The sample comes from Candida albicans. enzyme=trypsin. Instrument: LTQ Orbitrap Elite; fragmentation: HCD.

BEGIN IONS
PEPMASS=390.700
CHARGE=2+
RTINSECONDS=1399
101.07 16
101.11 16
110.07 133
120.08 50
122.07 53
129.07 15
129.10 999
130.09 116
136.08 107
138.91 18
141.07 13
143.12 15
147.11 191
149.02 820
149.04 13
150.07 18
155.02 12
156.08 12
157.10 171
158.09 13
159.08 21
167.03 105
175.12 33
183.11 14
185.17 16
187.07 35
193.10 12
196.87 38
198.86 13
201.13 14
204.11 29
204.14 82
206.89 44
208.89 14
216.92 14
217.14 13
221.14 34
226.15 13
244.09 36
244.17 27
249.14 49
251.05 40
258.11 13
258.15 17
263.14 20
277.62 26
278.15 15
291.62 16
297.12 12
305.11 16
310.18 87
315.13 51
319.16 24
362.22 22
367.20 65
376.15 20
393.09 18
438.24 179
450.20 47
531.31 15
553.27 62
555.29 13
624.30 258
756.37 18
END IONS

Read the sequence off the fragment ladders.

Taking the precursor at m/z 390.700 with its charge of 2+, we get a neutral mass of 779.385 Da.

Here is the y series, read from the C-terminus and starting from water plus a proton (19.018):
y1 147.11: +128.09 = K
y2 310.18: +163.07 = Y
y3 367.20: +57.02 = G
y4 438.24: +71.04 = A
y5 553.27: +115.03 = D
y6 624.30: +71.03 = A
Last y ion to whole peptide (MH+): 156.09 = perhaps R, or G + V (order unknown)

Sequence with mass gaps: {156.09}ADAGYK.

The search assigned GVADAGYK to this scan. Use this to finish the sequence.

Gap 156.09 -> GV (156.090)
The peptide's calculated mass is 779.381 Da.

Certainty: 99%
Fragment ions: 101.07 -> internal AG-CO; 101.11 -> imm K; 129.07 -> internal AG; 129.10 -> a2; 130.09 -> y1-NH3; 136.08 -> imm Y; 147.11 -> y1; 157.10 -> b2; 159.08 -> internal AD-CO; 187.07 -> internal AD; 244.09 -> internal DAG; 258.11 -> internal ADA; 310.18 -> y2; 315.13 -> internal ADAG; 367.20 -> y3; 438.24 -> y4; 553.27 -> y5; 624.30 -> y6